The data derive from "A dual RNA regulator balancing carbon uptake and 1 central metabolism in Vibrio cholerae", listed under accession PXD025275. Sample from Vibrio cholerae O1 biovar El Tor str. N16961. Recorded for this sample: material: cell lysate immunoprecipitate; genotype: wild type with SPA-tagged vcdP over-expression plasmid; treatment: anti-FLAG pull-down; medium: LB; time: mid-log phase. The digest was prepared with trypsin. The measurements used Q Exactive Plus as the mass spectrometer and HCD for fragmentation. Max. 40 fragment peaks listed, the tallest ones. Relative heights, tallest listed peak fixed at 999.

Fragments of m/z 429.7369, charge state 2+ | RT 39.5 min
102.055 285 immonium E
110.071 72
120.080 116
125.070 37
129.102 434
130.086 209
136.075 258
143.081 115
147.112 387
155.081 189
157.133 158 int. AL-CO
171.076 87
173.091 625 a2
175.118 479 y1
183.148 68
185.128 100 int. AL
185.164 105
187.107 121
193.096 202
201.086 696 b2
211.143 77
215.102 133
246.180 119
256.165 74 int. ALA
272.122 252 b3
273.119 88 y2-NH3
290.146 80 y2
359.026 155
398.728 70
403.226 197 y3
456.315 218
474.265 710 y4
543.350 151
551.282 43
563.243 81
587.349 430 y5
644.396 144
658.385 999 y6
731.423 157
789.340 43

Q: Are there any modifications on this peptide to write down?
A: None.

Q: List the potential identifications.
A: {"AEALAIDR": "99%"}

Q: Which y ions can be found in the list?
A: y1, y2, y3, y4, y5 and y6.

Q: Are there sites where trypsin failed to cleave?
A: The peptide contains none.

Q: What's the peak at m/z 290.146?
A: Ion y2 is the peak at m/z 290.146: the last 2 residues (DR), charge 1+.

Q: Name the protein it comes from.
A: Serine hydroxymethyltransferase 1 (glyA1, Q9KTG1), residues 74 to 81.